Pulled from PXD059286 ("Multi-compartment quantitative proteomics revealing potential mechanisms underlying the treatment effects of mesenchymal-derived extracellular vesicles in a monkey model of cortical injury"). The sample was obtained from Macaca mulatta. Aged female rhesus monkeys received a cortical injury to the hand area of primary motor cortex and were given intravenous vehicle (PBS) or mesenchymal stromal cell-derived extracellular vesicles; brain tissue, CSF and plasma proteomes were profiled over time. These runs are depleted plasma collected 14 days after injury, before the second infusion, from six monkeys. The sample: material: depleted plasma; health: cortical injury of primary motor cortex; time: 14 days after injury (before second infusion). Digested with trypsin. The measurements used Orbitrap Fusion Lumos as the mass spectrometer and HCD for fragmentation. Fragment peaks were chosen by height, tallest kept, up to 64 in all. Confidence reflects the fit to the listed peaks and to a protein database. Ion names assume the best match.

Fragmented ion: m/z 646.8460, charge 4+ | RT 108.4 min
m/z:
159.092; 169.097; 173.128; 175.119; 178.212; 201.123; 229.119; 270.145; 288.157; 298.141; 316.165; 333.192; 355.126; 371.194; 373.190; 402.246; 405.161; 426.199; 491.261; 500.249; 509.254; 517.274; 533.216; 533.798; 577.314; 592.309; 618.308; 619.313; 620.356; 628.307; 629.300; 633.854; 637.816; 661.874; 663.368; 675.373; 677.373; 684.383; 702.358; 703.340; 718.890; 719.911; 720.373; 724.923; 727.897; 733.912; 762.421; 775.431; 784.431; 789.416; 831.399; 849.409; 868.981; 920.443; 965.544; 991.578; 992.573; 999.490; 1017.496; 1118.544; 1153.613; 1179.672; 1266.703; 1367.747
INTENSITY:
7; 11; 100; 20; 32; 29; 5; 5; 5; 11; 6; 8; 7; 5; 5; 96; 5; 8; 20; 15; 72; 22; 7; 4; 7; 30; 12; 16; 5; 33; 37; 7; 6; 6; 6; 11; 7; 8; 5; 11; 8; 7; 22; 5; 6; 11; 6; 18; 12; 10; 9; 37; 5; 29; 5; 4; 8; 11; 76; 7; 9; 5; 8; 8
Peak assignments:
333.192: y2
491.261: y4
592.309: y5
720.373: y6
849.409: y7
920.443: y8
1017.496: y9
509.254: y9²⁺
1118.544: y10
577.314: y16³⁺
201.123: b2
288.157: b3
677.373: b13²⁺
733.912: b14²⁺
784.431: b15²⁺
316.165: y2-NH3
702.358: y6-H2O
703.340: y6-NH3
831.399: y7-H2O
999.490: y9-H2O
500.249: y9-H2O²⁺
270.145: b3-H2O
371.194: b4-H2O
724.923: b14-H2O²⁺
775.431: b15-H2O²⁺
173.128: a2
169.097: int(PA)
298.141: int(PAE)
426.199: int(PAEQ)
159.092: Imm-W
Peptide candidates:
1. SISTSLEHKVSALLTPAEQTGTWK: 98%
PTMs: none; Monoisotopic mass: 2583.3544 Da; Explained intensity: 58%; Cleavages seen: 12 of 23; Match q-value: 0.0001; Measured neutral mass: 2583.355 Da; Residues the ladder does not order: S1-I2, T4-H8, K9-L13, G21-T22, W23-K24